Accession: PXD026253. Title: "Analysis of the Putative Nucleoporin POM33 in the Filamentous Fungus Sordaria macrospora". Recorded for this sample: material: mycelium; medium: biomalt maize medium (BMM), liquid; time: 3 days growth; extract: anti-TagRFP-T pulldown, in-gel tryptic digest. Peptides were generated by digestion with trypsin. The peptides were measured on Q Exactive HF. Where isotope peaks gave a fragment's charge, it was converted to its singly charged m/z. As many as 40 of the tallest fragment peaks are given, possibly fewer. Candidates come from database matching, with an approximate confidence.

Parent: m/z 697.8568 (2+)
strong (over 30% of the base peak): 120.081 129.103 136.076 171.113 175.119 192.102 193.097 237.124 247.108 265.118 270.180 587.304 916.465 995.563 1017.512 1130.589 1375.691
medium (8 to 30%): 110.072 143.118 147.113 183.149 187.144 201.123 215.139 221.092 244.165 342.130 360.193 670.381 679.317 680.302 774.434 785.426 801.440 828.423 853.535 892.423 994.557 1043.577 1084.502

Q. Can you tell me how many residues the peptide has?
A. It has 12 residues.

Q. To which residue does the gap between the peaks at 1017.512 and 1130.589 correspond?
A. The peaks are 113.077 apart, matching leucine or isoleucine (L/I) with residue mass 113.084.

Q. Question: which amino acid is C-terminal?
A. K = lysine.

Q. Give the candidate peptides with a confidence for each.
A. YTITDITPEDVK
Assignment confidence: 99%

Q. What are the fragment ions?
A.
y1-H2O	129.103
imm Y	136.076
y1	147.113
int(TI-CO)	187.144
int(TI)	215.139
a2	237.124
b2-H2O	247.108
b2	265.118
int(PED)	342.130
b3-H2O	360.193
y5	587.304
y7	801.440
y8	916.465
y9	1017.512
y10	1130.589

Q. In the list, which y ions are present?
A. y1, y5, y7, y8, y9 and y10.